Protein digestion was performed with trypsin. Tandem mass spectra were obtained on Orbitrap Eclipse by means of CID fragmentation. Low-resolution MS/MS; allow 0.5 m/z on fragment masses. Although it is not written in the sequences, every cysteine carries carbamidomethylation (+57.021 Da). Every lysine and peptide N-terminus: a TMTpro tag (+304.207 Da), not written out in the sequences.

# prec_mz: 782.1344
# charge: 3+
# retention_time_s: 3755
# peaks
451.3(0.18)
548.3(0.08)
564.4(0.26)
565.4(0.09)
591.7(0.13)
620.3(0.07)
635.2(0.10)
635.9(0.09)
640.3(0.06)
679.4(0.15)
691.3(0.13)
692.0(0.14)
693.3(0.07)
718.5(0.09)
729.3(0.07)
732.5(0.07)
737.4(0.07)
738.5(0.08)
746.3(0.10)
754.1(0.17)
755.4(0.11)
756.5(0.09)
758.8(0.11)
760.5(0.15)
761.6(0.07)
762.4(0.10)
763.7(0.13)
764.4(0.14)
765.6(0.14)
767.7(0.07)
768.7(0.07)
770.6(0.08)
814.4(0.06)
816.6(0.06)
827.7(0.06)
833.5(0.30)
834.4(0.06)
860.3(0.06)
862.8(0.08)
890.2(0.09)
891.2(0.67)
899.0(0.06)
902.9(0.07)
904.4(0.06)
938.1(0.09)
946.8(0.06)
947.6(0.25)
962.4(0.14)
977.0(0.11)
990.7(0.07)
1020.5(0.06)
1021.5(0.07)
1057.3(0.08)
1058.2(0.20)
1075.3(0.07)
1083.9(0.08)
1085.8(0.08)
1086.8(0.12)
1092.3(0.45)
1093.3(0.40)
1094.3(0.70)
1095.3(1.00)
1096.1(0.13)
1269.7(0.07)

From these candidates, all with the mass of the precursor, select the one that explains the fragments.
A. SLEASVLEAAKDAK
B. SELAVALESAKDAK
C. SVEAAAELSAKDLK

C fits best. b and y ions matched to peaks: 4 for A, 4 for B and 19 for C.

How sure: 99%
Annotated peaks:
  451.3 y1
  564.4 y2
  679.4 y3
  1269.7 y6
  692.0 y7²⁺
  827.7 y10²⁺
  977.0 y13²⁺
  620.3 b3
  691.3 b4
  762.4 b5
  962.4 b7
  891.2 b12²⁺
  947.6 b13²⁺
  833.5 b6 or b11²⁺
  565.4 y2 13C